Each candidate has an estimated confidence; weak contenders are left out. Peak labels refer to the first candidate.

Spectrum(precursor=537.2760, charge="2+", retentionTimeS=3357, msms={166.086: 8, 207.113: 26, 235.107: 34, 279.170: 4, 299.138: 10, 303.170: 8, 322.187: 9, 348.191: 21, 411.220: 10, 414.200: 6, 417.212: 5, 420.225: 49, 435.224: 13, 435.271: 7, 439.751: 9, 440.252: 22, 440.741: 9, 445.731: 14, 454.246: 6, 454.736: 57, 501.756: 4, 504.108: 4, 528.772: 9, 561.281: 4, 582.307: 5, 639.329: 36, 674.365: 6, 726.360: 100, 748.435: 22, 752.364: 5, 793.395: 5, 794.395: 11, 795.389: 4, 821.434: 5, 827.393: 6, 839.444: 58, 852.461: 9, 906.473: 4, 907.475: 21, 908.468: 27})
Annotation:
y1: 166.086
y2: 322.187
y3: 435.271
y4: 582.307
y5: 639.329
y6: 726.360
y7: 839.444
y7(2+): 420.225
y8(2+): 501.756
b2: 235.107
b3: 348.191
b4: 435.224
b7: 752.364
b8: 908.468
b8(2+): 454.736
y7-H2O: 821.434
y7-H2O(2+): 411.220
b4-H2O: 417.212
b8-H2O(2+): 445.731
a2: 207.113
Peptide matches:
  AYLSGM[Oxidation]LRF (confidence 99%)
Modified residues: oxidation on M6; Molecular formula: C49H76N12O13S; Error: -0.1 ppm; Matched intensity: 73%; Cleavages seen: 8 of 8; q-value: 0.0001; Taxon: Homo sapiens; Measured neutral mass: 1072.537 Da; Stretches of unproven order: none

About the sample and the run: This sample is of Homo sapiens origin. Conditions of this sample: extract: HLA ligand immunoaffinity purification; method: Orbitrap Fusion Lumos DDA. Was there a digestion step? No, the peptides were measured without protease treatment. The technique used to fragment the peptides was CID.